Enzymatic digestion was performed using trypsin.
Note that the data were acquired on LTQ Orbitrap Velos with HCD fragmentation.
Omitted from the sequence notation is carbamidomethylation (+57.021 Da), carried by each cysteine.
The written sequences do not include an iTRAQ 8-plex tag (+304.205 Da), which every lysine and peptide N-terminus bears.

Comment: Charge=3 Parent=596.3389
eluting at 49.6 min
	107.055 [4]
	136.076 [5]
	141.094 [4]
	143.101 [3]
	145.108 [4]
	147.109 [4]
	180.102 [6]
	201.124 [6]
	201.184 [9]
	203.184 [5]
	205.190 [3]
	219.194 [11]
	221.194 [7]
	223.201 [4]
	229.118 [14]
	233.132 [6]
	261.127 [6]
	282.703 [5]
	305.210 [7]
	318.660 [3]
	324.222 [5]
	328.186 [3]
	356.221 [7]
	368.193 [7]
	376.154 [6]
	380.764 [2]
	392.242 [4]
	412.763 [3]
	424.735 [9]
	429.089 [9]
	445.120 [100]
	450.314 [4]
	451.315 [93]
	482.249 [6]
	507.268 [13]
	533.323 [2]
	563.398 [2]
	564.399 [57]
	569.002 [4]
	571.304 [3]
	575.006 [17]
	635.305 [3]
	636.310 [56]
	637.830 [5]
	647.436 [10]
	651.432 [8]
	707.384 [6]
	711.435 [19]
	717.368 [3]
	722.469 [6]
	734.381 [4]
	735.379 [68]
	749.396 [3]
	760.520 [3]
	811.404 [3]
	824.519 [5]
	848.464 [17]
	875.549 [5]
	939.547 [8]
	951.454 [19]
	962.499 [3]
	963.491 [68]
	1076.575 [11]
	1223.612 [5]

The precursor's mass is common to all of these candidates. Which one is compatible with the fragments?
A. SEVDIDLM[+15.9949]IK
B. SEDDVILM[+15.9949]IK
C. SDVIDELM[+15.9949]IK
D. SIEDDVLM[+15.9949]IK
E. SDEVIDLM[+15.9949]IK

E, which is SDEVIDLM[+15.9949]IK. b and y ions matched in the spectrum: 14 for A, 12 for B, 12 for C, 12 for D and 16 for E.

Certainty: 99%
Peak labels:
y1	451.32
b6	963.49
b4	735.38
y2	564.40
b3	636.31
y3	711.44
precursor-CH4SO 3+	575.01
b5	848.46
int. EV	229.12
b2	507.27
b7	1076.58
y3-CH4SO	647.44
y5	939.55
y3 2+	356.22
cleaved tag	305.21
int. EV-CO	201.12
int. DLM[+15.9949]	376.15
int. LM[+15.9949]-CO	233.13
int. LM[+15.9949]	261.13
a4	707.38
y5-CH4SO	875.55
y3-CH4SO 2+	324.22
b8	1223.61
y4	824.52
y2 2+	282.70
b1	392.24
b4-H2O	717.37
int. VID	328.19
y4 2+	412.76
y4-CH4SO	760.52
y4-CH4SO 2+	380.76